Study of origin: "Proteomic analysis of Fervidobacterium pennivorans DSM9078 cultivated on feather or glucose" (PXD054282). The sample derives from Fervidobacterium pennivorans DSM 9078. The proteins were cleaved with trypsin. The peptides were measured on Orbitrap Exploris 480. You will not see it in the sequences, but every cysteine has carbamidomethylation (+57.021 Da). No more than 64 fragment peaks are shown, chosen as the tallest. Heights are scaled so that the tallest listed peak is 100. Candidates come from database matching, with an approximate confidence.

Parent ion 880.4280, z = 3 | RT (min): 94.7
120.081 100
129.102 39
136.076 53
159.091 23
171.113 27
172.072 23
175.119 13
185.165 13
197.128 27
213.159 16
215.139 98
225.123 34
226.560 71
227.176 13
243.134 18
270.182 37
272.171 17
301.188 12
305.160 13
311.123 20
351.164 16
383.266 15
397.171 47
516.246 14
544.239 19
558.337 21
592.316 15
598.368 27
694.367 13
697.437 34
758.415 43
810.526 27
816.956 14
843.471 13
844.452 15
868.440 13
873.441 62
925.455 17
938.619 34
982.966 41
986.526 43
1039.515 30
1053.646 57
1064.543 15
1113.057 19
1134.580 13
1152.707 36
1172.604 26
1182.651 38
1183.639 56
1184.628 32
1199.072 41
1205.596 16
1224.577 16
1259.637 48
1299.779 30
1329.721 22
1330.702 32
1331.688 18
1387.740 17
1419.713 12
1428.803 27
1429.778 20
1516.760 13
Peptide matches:
1) ELGDFIDDAFEKSWIDAETRPGK, 0.99
Chemical formula: C118H175N29O40 | Explained intensity: 46% | From protein: Oligoendopeptidase, pepF/M3 family (Ferpe_1906, H9UEL2) | Species: Fervidobacterium pennivorans | Neutral mass: 2638.262 Da
Matched peaks:
F immonium	120.081
a2	215.139
y8	873.441
y11	1259.637
b4-H2O	397.171
y9	986.526
y7	758.415
y21 2+	1199.072
y17 2+	982.966
y1-H2O	129.102
b2-H2O	225.123
y18 2+	1039.515
int. LG	171.113
y10	1172.604
W immonium	159.091
y5	558.337
y19 2+	1113.057
b5-H2O	544.239
b2	243.134
y16 2+	925.455
y12	1387.740
y13	1516.760
y12 2+	694.367
y3	301.188
Likely interfering peptide: GAGFEFVDKIVGGVIPR (2+, m/z 880.99): y1 175.119, y2 272.171, y6 598.368, y7 697.437, y9 938.619, y10 1053.646, b10 1064.543, y11 1152.707, y12 1299.779